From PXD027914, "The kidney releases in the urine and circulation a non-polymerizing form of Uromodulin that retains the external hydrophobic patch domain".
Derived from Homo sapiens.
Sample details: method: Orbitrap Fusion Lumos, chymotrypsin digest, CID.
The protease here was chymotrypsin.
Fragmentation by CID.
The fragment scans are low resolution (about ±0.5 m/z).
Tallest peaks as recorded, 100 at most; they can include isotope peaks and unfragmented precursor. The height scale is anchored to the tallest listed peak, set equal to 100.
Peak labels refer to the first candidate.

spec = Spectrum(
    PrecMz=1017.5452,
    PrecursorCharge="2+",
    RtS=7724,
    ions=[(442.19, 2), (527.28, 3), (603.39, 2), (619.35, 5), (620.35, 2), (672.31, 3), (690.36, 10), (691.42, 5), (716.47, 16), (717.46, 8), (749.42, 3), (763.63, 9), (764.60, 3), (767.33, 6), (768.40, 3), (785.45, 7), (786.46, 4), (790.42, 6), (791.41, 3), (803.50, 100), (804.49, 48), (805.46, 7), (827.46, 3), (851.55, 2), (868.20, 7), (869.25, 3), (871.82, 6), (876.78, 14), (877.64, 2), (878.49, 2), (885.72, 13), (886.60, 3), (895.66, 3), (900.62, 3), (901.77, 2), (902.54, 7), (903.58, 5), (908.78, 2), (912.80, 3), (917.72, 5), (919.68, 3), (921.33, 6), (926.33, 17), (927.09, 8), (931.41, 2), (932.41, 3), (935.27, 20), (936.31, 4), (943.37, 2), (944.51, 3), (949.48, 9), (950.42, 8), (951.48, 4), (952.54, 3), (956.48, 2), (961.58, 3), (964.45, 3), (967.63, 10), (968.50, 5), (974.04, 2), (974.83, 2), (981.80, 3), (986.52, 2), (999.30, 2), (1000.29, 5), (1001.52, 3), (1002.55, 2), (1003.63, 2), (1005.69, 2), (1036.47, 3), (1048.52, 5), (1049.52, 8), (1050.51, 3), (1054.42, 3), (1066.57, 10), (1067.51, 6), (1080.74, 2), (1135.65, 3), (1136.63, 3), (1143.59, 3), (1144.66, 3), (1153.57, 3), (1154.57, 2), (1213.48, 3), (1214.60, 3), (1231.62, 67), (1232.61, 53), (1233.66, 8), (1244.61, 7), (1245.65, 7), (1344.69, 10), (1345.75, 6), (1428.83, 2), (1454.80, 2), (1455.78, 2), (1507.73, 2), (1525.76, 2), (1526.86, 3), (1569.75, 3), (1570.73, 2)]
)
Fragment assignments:
  790.42 y7
  1231.62 y11
  1344.69 y12 +I
  1507.73 y13 +Y
  527.28 b5
  690.36 b6 +Y
  803.50 b7 +I
  900.62 b8 +P
  1143.59 b10 +EN
  1244.61 b11 +T
  1454.80 b13 +PI
  1569.75 b14 +D
  885.72 b16++ +TV
  935.27 b17++ +V
  1214.60 y11-NH3
  672.31 b6-H2O
  785.45 b7-H2O
  691.42 b6 isotope
  791.41 y7 isotope
  804.49 b7 isotope
  901.77 b8 isotope
  1144.66 b10 isotope
  1232.61 y11 isotope
  1245.65 b11 isotope
  1345.75 y12 isotope
  1455.78 b13 isotope
  1570.73 b14 isotope
Hits: {"SPKLTYIPENTPIDTVVF": "confident, 99%"}
Mass error: +1.8 ppm; From protein: Protocadherin Fat 4 (FAT4, Q6V0I7); Organism: Homo sapiens; Neutral mass: 2033.076 Da; Order not fixed by the main ion series: S1-T5, E9-N10, P12-I13, T15-V16